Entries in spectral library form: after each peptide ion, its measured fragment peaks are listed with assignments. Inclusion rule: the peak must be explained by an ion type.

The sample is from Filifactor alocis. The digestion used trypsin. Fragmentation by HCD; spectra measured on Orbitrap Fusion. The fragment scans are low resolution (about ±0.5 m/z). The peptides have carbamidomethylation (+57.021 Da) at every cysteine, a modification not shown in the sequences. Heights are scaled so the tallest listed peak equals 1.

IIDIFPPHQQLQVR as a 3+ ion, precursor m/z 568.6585
(199.13,0.31) a2
(227.14,0.08) b2
(342.13,0.08) b3
(454.85,0.15) y7 2+
(503.48,0.09) y8 2+
(551.88,1.00) y9 2+
(616.41,0.02) y10-H2O 2+
(625.52,0.18) y10 2+
(626.24,0.02) y5-NH3
(643.29,0.03) y5
(739.49,0.21) y12 2+
(771.28,0.05) y6
(772.30,0.01) y6 iso1
(796.01,0.05) y13 2+
(908.38,0.04) y7
(1005.44,0.18) y8
(1006.51,0.08) y8 iso1
(1102.51,0.22) y9
(1103.45,0.15) y9 iso1
(1249.62,0.01) y10
Certainty: 99%

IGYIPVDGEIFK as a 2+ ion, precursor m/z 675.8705
(171.05,0.05) b2
(277.12,0.02) y2-NH3
(306.03,0.02) a3
(334.09,0.58) b3
(419.33,0.20) a4
(452.77,0.16) y8 2+
(593.27,0.12) y5
(708.28,0.19) y6
(709.31,0.09) y6 iso1
(730.41,0.05) a7
(807.45,0.05) y7
(808.52,0.03) y7 iso1
(886.34,0.07) y8-H2O
(904.41,1.00) y8
(905.38,0.38) y8 iso1
(1017.43,0.09) y9
(1018.49,0.04) y9 iso1
(1237.58,0.03) y11
(1238.53,0.03) y11 iso1
Certainty: 99%

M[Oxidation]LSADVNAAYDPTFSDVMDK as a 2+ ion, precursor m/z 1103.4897
(233.13,0.43) a2
(261.07,0.50) b2
(330.20,0.07) b3-H2O
(348.07,0.18) b3
(393.12,0.18) y3
(492.14,0.15) y4
(534.15,0.24) b5
(605.22,0.15) a6
(607.29,0.11) y5
(608.29,0.06) y5 iso1
(615.27,0.19) b6-H2O
(633.28,0.19) b6
(694.23,0.37) y6
(695.36,0.08) y6 iso1
(800.38,0.06) b8-H2O
(801.40,0.10) b8-NH3
(818.24,0.15) b8
(819.21,0.08) b8 iso1
(841.36,0.12) y7
(842.27,0.05) y7 iso1
(889.22,0.13) b9
(1035.47,0.07) b10-NH3
(1039.42,1.00) y9
(1040.38,0.61) y9 iso1
(1094.43,0.08) p-H2O 2+
(1137.40,0.07) y10-NH3
(1154.36,0.50) y10
(1155.45,0.19) y10 iso1
(1167.47,0.07) b11
(1317.43,0.35) y11
(1318.40,0.26) y11 iso1
(1365.44,0.06) b13
(1388.43,0.43) y12
(1389.58,0.38) y12 iso1
(1459.50,0.29) y13
(1460.52,0.11) y13 iso1
(1573.51,0.27) y14
(1574.46,0.28) y14 iso1
Certainty: 99%